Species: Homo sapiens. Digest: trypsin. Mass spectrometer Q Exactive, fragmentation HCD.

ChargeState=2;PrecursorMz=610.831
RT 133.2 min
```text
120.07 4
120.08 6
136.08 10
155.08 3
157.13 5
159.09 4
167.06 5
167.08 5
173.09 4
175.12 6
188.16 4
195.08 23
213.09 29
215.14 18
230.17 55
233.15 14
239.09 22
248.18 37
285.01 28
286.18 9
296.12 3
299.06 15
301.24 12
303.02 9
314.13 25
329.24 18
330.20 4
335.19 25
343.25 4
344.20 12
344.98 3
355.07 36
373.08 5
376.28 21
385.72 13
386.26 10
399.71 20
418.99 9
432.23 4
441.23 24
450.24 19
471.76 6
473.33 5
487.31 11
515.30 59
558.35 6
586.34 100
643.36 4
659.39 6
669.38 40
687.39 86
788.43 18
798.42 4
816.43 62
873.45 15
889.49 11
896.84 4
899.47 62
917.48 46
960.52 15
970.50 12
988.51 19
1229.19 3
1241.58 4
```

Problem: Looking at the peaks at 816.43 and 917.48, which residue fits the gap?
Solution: The spacing of 101.05 matches threonine (T), whose residue mass is 101.05.

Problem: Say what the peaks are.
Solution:
m/z 120.07: y1
m/z 155.08: internal AT-H2O
m/z 173.09: internal AT
m/z 215.14: y2-H2O
m/z 230.17: cleaved tag
m/z 233.15: y2
m/z 286.18: y3-H2O
m/z 301.24: a1
m/z 329.24: b1
m/z 386.26: b2
m/z 487.31: a3
m/z 515.30: b3
m/z 558.35: a4
m/z 586.34: b4
m/z 659.39: a5
m/z 669.38: b5-H2O
m/z 687.39: b5
m/z 788.43: a6
m/z 798.42: b6-H2O
m/z 816.43: b6
m/z 899.47: b7-H2O
m/z 917.48: b7
m/z 960.52: a8
m/z 970.50: b8-H2O
m/z 988.51: b8

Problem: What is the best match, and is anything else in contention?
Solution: (tmt)-VGEATETALT
Reliability: 99%

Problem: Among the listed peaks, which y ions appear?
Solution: y1 and y2.

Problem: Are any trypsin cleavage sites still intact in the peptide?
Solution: No.

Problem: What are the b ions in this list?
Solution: b1, b2, b3, b4, b5, b6, b7 and b8.